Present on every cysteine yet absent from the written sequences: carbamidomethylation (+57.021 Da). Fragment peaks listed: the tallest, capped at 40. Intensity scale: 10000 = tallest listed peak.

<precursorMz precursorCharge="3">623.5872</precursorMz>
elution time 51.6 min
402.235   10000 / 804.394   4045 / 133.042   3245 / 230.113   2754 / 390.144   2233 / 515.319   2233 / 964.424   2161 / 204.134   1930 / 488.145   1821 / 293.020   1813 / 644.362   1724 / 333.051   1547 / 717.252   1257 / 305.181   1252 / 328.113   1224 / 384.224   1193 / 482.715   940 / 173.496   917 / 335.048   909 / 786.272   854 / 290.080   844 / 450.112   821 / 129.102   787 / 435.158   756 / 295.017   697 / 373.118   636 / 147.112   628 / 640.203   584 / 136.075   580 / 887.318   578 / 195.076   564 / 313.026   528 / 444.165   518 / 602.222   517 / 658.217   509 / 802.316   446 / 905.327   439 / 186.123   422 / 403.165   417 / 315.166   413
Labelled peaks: y4 (402.235), y7 (804.394), Imm-C(cam) (133.042), b2 (230.113), b3 (390.144), y5 (515.319), y8 (964.424), y2 (204.134), internal-CPDD (488.145), y6 (644.362), b6 (717.252), y3 (305.181), internal-PDD (328.113), y4-18 (384.224), y8^2 (482.715), b7-18 (786.272), internal-CE (290.080), internal-CCE (450.112), y1-18 (129.102), b3-17 (373.118), y1 (147.112), b8-18 (887.318), b5 (602.222), b8 (905.327), y2-18 (186.123), internal-CEL (403.165)
Proposed peptides: {"TQCPDDSTCCELPTGK": "99%"}
Modified residues: only the fixed ones
Molecular formula: C72H117N21O31S3
Explained intensity: 81%
Bond coverage: 12 of 15
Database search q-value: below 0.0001
Protein: Progranulin (Grn, P28798)
Residues: 212-227
Species: Mus musculus
Observed mass: 1867.740 Da

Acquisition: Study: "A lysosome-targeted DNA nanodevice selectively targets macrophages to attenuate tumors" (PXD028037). The biological source of the sample is Mus musculus. Protein cleavage by trypsin. The fragmentation method was HCD, and the measurements were made on Orbitrap Fusion Lumos.